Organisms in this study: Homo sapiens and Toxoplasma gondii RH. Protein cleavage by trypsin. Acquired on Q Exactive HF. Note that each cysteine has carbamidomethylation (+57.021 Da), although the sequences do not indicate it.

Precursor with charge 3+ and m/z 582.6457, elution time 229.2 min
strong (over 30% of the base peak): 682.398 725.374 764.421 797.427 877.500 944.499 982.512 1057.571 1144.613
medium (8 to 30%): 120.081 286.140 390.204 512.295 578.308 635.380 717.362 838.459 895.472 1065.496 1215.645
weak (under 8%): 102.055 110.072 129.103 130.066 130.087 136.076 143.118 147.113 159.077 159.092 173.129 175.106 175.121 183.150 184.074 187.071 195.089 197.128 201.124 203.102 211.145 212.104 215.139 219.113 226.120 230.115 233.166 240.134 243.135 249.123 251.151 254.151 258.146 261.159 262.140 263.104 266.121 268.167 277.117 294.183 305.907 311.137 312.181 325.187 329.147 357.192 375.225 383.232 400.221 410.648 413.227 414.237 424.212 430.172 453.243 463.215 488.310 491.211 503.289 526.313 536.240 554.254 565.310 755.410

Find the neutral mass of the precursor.
Multiplying (m/z − 1.00728) by 3 gives a neutral mass of 1744.915 Da.

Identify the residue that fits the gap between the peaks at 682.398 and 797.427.
Gap of 115.029 observed, consistent with residue mass 115.027 for aspartate (D).

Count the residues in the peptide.
17 residues long.

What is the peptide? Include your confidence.
TTGSLAASLFDGLSIHR
Conf.: 0.99

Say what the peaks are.
  110.072 H immonium
  120.081 F immonium
  159.077 int(TG)
  173.129 int(SL-CO)
  175.106 a2
  175.121 y1
  201.124 int(SL)
  203.102 b2
  212.104 int(AAS-H2O)
  230.115 int(AAS)
  233.166 int(LF-CO)
  240.134 int(GSL-H2O)
  251.151 int(IH)
  258.146 int(GSL)
  261.159 int(LF)
  263.104 int(FD)
  286.140 int(DGL)
  312.181 y2
  329.147 b4-H2O
  390.204 y7-H2O++
  512.295 y4
  682.398 y6
  797.427 y7
  944.499 y8
  1057.571 y9
  1144.613 y10
  1215.645 y11

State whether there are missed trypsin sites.
No missed sites.

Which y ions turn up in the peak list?
y1, y2, y4, y6, y7, y8, y9, y10 and y11.

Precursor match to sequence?
Expected m/z 582.6442; deviation +2.6 ppm.

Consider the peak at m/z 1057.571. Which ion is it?
At m/z 1057.571: y9, corresponding to the last 9 residues (LFDGLSIHR), charge 1+.